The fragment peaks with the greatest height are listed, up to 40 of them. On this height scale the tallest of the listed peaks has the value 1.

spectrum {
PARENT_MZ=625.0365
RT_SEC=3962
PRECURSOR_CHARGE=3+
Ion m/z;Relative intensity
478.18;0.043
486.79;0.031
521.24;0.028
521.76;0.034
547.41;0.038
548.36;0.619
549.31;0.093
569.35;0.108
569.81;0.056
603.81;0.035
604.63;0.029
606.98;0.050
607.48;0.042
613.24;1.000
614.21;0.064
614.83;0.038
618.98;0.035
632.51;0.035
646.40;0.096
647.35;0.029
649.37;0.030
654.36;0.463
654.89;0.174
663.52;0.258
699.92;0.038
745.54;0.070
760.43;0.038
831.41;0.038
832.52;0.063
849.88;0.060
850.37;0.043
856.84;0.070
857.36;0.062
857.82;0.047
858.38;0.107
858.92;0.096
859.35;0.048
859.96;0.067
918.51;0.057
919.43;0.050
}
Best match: (+304.21)-TIILSTGM(+15.99)STPK(+304.21)
Estimated confidence: 0.90
Mods: a TMTpro tag on the N-terminus, oxidation on M8 and a TMTpro tag on K12; Elemental formula: C70[13C]14H147N15[15N]4O25S; Error: -0.6 ppm; Explained intensity: 63%; Order taken from the database: T1-I3, T6-M8, P11-K12
Fragment assignments: 548.36 y2, 549.31 y2 iso1, 569.35 b8^2, 613.24 b9^2, 632.51 b3, 649.37 y3, 654.36 b10-H2O^2, 663.52 b10^2, 745.54 b4, 832.52 b5

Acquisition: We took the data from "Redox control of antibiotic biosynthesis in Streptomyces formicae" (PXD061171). The sample analysed here came from Streptomyces formicae. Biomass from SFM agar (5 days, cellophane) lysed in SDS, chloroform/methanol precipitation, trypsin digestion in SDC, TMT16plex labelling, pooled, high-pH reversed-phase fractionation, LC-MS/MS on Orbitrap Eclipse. Sample conditions: material: whole-cell biomass; medium: SFM agar; time: 5 days growth. The peptides come from proteins digested with trypsin. The instrument in this experiment was Orbitrap Eclipse; ions were fragmented by CID. MS2 resolution: low (0.5 m/z tolerance).